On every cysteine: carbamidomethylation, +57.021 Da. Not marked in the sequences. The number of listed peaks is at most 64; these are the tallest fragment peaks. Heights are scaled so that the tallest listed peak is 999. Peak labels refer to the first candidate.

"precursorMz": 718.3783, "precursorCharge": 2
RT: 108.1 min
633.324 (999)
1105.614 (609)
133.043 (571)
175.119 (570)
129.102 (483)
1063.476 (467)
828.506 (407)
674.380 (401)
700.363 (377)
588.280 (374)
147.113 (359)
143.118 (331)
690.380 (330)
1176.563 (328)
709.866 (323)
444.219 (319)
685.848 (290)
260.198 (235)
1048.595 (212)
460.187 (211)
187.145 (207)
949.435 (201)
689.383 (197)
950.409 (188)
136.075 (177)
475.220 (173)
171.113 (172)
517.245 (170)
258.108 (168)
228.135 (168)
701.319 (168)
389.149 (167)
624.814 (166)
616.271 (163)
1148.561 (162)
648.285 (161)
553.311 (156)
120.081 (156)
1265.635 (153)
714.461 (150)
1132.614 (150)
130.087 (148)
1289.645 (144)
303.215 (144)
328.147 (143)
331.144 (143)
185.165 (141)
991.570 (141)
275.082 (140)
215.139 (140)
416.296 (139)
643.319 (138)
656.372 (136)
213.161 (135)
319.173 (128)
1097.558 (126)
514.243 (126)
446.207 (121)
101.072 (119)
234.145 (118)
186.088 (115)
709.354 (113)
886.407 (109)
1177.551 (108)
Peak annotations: y1 (175.12), y2 (303.22), y3 (416.30), y6 (714.46), y7 (828.51), y8 (991.57), y9 (1048.60), y10 (1105.61), y10++ (553.31), y11 (1265.64), y11++ (633.32), b2 (171.11), b3 (331.14), y11-NH3++ (624.81), a2 (143.12), prec-NH3++ (709.87), internal CGG (275.08), imm. C(cam) (133.04), imm. Y (136.08)
Best match: GLCGGYNANIIKR, probability 99%
Mods: only the fixed ones
Monoisotopic mass: 1434.7402 Da
Matched intensity: 39%
Bonds covered: 9 of 12
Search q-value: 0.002
Order not shown by the fragments: G1-L2, A8-I10

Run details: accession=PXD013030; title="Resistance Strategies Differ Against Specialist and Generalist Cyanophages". Sample details: organism: Synechococcus; treatment: cyanophage infection. Digestion enzyme: trypsin. Note that the data were acquired on Q Exactive with HCD fragmentation.